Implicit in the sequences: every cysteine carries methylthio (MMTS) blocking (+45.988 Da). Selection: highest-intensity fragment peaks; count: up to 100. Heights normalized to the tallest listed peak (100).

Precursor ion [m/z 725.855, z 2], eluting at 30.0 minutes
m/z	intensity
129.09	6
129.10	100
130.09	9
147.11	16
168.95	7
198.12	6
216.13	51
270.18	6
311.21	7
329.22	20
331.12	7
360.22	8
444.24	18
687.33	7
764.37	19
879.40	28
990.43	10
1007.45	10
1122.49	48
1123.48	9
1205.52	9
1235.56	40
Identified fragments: 147.11 y1, 360.22 y3, 764.37 y7, 879.40 y8, 1007.45 y9, 1122.49 y10, 1235.56 y11, 216.13 b2, 329.22 b3, 444.24 b4, 687.33 b6, 1205.52 b11, 129.10 y1-H2O, 130.09 y1-NH3, 990.43 y9-NH3, 198.12 b2-H2O, 311.21 b3-H2O, 331.12 QDS internal
Leading candidate: SKLDQDSTSENVK
Conf.: 99%
Chemical formula: C58H99N17O26
Monoisotopic mass: 1449.6947 Da
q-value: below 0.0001
From protein: 26S proteasome regulatory subunit RPN2 (RPN2, P32565)
Residues: 172-184
Species: Saccharomyces cerevisiae
Measured neutral mass: 1449.695 Da
Residues the ladder does not order: S1-K2, S7-E10

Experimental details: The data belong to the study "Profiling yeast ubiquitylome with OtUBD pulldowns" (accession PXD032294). This one is from Saccharomyces cerevisiae. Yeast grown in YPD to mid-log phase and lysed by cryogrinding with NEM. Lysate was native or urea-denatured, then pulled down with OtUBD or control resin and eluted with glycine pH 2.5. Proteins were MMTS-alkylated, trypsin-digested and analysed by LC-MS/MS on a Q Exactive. Recorded for this sample: material: whole cell lysate, affinity pulldown eluate; medium: YPD; time: mid-exponential phase. Digestion of the proteins employed trypsin. Data were collected on Q Exactive.